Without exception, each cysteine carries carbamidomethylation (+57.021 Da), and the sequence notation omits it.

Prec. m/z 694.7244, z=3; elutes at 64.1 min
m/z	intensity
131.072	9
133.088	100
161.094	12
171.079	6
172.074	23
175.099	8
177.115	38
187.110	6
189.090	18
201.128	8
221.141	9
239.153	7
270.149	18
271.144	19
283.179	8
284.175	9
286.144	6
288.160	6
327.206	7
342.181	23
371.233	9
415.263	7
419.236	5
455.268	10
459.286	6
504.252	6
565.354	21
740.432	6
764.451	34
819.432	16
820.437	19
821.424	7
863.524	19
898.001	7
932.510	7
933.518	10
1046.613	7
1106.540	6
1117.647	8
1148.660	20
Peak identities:
284.175: y2
565.354: y5
283.179: y5^2
764.451: y8
863.524: y9
1148.660: y12
740.432: y15^2
898.001: y18^2
189.090: b2
288.160: b3
821.424: b8
1106.540: b11
171.079: b2-H2O
270.149: b3-H2O
161.094: a2
286.144: internal-IGD
Possible peptides:
1. TSVSN[+0.9840]IFAIGDIVAGAPLAHK	0.80
2. TSVSNIFAIGDIVAGAPLAHK via the M+1 peak	0.10
Protein: Dihydrolipoyl dehydrogenase (lpdA, A0A1D2LH46)
Organism: Brochothrix thermosphacta
Measured neutral mass: 2081.151 Da

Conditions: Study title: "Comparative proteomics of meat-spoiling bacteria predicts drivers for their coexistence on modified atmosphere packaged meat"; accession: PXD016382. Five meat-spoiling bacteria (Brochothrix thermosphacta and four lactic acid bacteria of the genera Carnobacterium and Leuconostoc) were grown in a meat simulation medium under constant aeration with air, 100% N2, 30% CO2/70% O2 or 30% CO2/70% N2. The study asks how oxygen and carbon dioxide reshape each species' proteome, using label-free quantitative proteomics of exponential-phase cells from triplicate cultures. Digestion: trypsin. Instrument used: Q Exactive HF-X. Fragmentation used: HCD.